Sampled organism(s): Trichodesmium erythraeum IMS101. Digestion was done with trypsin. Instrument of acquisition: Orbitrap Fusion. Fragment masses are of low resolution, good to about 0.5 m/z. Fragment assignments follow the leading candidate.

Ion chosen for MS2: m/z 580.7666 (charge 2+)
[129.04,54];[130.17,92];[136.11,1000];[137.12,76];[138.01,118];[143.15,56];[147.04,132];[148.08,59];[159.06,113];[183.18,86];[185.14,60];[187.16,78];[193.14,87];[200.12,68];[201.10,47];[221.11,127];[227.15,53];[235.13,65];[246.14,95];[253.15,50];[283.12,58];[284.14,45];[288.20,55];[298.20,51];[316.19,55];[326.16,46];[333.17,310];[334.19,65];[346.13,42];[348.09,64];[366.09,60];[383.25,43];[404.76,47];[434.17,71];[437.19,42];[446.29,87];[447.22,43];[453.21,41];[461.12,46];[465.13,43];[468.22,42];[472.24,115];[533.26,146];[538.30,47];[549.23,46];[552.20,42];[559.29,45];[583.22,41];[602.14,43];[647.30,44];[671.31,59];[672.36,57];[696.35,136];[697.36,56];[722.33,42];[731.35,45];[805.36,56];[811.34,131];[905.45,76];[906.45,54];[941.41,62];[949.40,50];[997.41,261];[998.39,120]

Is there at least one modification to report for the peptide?
No, none to report.

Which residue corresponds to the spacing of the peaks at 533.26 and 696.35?
The two peaks differ by 163.09; this matches tyrosine (Y), residue mass 163.06.

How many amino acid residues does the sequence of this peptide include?
Residue count: 9.

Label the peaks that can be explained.
y1-H2O = 129.04 | y1 = 147.04 | Imm-W = 159.06 | a2 = 193.14 | b2 = 221.11 | y2-NH3 = 316.19 | y2 = 333.17 | y3 = 446.29 | b4 = 465.13 | y4 = 533.26 | y5 = 696.35 | y6 = 811.34 | y8 = 997.41 | y8 M+1 = 998.39

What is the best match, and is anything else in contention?
YGEDYSLWK - 0.99